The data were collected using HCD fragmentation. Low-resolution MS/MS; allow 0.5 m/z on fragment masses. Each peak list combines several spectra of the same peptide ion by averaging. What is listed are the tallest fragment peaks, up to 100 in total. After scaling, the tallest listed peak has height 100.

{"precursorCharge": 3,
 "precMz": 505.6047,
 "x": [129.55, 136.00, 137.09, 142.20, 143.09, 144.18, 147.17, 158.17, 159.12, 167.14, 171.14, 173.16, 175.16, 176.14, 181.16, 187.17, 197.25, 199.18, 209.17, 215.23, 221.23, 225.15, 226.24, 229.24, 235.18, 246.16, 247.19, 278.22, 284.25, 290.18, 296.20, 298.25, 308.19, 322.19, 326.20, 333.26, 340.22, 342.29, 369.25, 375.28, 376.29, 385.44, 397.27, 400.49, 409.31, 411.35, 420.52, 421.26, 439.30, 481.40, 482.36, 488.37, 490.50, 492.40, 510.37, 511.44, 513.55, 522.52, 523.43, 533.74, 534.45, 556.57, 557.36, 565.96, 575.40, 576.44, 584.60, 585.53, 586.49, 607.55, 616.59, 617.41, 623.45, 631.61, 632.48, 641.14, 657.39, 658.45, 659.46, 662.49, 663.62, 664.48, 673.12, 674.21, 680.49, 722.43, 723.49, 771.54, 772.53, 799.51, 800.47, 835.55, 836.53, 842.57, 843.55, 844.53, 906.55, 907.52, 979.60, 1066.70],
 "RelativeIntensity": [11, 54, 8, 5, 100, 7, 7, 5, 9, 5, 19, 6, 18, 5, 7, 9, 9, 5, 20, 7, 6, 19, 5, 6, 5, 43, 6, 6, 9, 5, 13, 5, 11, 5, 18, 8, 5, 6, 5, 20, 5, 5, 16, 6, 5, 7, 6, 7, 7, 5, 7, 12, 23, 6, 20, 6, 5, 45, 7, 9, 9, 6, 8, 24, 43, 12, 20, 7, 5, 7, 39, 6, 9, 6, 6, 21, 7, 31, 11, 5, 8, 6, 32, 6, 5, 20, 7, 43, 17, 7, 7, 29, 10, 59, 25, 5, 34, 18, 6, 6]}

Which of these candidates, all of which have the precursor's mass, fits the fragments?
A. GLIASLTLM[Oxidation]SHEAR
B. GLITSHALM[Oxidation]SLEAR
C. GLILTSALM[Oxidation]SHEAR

B = GLITSHALM[Oxidation]SLEAR. b and y ions matched in the spectrum: 7 for A, 18 for B and 9 for C.

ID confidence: confident, 99%
Annotated peaks:
m/z 158.17: y1-NH3
m/z 171.14: b2
m/z 175.16: y1
m/z 229.24: y2-NH3
m/z 246.16: y2
m/z 284.25: b3
m/z 375.28: y3
m/z 376.29: y3 13C
m/z 385.44: b4
m/z 397.27: b8(2+)
m/z 488.37: y4
m/z 522.52: y9(2+)
m/z 565.96: y10(2+)
m/z 575.40: y5
m/z 576.44: y5 13C
m/z 616.59: y11(2+)
m/z 673.12: y12(2+)
m/z 680.49: b7
m/z 722.43: y6
m/z 723.49: y6 13C
m/z 835.55: y7
m/z 836.53: y7 13C
m/z 906.55: y8
m/z 907.52: y8 13C